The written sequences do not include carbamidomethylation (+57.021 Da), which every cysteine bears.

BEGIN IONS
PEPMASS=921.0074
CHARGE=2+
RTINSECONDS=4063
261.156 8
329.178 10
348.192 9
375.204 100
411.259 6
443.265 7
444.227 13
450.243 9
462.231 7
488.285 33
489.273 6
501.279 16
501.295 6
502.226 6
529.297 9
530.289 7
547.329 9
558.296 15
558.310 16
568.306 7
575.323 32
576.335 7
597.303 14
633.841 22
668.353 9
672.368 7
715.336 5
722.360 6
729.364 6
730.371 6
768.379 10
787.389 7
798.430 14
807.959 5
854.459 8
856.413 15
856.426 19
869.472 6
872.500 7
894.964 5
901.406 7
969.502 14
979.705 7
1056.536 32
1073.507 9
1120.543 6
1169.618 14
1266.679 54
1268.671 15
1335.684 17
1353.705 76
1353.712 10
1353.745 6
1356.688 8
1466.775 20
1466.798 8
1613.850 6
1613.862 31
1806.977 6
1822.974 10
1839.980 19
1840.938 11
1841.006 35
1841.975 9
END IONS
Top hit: NIFLSPLSISTAFAMTK [99%]
Chemical formula: C85H137N19O24S
Bonds covered: 11 of 16
Protein match: Antithrombin-III (SERPINC1, P41361)
Position in protein: 108-124
Organism: Bos taurus
Peaks accounted for: 450.243 is y4 | 597.303 is y5 | 668.353 is y6 | 856.426 is y8 | 969.502 is y9 | 1056.536 is y10 | 1169.618 is y11 | 1266.679 is y12 | 633.841 is y12^2+ | 1353.705 is y13 | 1466.798 is y14 | 1613.862 is y15 | 375.204 is b3 | 488.285 is b4 | 575.323 is b5 | 672.368 is b6 | 872.500 is b8 | 1335.684 is y13-H2O | 798.430 is y15-H2O^2+ | 558.296 is b5-NH3 | 348.192 is int FLS | 411.259 is int LSPL

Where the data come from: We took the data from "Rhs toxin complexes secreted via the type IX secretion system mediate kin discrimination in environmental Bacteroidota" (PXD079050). The sample analysed here came from Chryseobacterium nematophagum. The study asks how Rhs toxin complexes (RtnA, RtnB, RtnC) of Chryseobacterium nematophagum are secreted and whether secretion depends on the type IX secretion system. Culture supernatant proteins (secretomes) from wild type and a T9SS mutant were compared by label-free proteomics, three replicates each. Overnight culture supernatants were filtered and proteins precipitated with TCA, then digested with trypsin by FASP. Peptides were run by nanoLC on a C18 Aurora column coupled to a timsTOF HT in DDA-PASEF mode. Sample details: material: culture supernatant (secreted proteins); time: overnight culture; extract: TCA precipitation. Digestion was done with trypsin. The mass spectrometer was timsTOF HT.